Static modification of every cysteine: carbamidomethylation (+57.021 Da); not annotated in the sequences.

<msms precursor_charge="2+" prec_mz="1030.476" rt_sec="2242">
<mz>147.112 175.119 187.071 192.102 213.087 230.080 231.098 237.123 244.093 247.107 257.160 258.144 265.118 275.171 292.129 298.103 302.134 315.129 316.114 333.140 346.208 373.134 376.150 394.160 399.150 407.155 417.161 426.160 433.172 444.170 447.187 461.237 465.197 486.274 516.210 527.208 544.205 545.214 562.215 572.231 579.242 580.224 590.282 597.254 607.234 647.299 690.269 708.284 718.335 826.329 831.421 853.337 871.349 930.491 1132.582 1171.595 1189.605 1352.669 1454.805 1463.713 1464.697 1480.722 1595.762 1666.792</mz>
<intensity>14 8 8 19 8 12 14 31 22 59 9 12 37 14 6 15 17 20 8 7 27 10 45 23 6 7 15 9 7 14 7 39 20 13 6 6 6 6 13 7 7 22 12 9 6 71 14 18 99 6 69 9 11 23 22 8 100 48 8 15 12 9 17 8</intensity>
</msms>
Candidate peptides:
1. YTEADQYGTTVIAGEDAQK	confident, 99%
Mods: none
Molecular formula: C88H134N22O35
Monoisotopic mass: 2058.9382 Da
Matched intensity: 87%
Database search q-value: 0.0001
Source protein: Putative HNH nuclease YajD (yajD, P0AAQ4)
Protein's organism: Escherichia coli
Residues whose order the peaks leave open: Y1-T2
Peaks accounted for:
  147.112 y1
  187.071 internal-AD
  213.087 internal-TE-18
  231.098 internal-TE
  237.123 a2
  244.093 internal-DQ
  247.107 b2-18
  257.160 y2-18
  258.144 y2-17
  265.118 b2
  275.171 y2
  292.129 internal-QY
  298.103 internal-EAD-18
  302.134 internal-TEA
  315.129 internal-ADQ
  316.114 internal-EAD
  346.208 y3
  373.134 internal-AGED
  376.150 b3-18
  394.160 b3
  407.155 internal-DQY
  417.161 internal-TEAD
  444.170 internal-EADQ
  447.187 b4-18
  461.237 y4
  465.197 b4
  562.215 b5-18
  580.224 b5
  590.282 y5
  647.299 y6
  690.269 b6-18
  708.284 b6
  718.335 y7
  831.421 y8
  853.337 b7-18
  871.349 b7
  930.491 y9
  1132.582 y11
  1171.595 y12-18
  1189.605 y12
  1352.669 y13
  1463.713 y14-17
  1480.722 y14
  1595.762 y15
  1666.792 y16

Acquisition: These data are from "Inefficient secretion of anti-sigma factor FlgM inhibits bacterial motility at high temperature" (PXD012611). The biological source of the sample is Escherichia coli. Sample details: run type: fraction series; material: cells; pool: peptides of all growth temperatures (37°C and 42°C); extract: high pH reversed-phase peptide fraction. Proteolysis was carried out with trypsin. Source instrument: Q Exactive.